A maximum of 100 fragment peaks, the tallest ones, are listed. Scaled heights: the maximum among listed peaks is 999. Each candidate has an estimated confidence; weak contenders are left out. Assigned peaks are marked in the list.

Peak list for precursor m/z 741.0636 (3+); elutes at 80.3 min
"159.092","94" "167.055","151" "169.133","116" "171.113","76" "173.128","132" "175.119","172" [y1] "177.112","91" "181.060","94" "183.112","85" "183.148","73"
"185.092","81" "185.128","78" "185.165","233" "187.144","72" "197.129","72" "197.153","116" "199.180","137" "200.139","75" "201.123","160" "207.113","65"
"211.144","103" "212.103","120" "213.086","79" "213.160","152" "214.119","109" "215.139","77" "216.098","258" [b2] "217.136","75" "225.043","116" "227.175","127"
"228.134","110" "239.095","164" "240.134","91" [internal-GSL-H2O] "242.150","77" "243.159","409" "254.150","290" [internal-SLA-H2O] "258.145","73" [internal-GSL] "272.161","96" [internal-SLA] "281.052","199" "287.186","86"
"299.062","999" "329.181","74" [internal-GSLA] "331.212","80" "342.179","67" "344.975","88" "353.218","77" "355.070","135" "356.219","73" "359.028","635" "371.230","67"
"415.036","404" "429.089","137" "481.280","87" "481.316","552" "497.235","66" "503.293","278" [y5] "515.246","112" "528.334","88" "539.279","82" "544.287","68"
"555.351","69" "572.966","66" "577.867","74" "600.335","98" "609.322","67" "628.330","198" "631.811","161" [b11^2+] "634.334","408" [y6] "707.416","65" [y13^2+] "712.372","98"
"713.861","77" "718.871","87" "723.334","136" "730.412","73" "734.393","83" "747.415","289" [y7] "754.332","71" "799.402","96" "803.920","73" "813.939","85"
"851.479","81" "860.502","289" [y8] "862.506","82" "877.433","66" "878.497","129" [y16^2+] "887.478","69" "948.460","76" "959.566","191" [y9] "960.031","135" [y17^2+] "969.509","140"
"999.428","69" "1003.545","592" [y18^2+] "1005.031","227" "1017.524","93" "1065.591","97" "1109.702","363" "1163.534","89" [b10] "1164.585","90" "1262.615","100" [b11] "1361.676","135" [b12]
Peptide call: SQSYDNIRQAVVILMGSLAR (prob. 99%)
Formula: C95H161N29O30S | Source protein: Lethal (3) 80Fj, isoform A (l(3)80Fj, Q7PLL6) | Organism: Drosophila melanogaster | Precursor neutral mass: 2220.169 Da | Order not shown by the fragments: S1-Q2, D5-I7, R8-A10, G16-A19

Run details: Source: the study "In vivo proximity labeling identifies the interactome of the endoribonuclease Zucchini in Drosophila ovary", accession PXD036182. Source species: Drosophila melanogaster. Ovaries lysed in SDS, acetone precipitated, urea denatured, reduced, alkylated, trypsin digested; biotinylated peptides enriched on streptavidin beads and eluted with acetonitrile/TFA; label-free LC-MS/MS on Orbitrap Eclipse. Sample details: material: ovary; genotype: transgenic Zucchini-TurboID; treatment: bait: Zucchini-TurboID; extract: streptavidin-enriched biotinylated peptides. Proteolytic enzyme: trypsin. Spectra were acquired by HCD fragmentation; the instrument was Orbitrap Eclipse.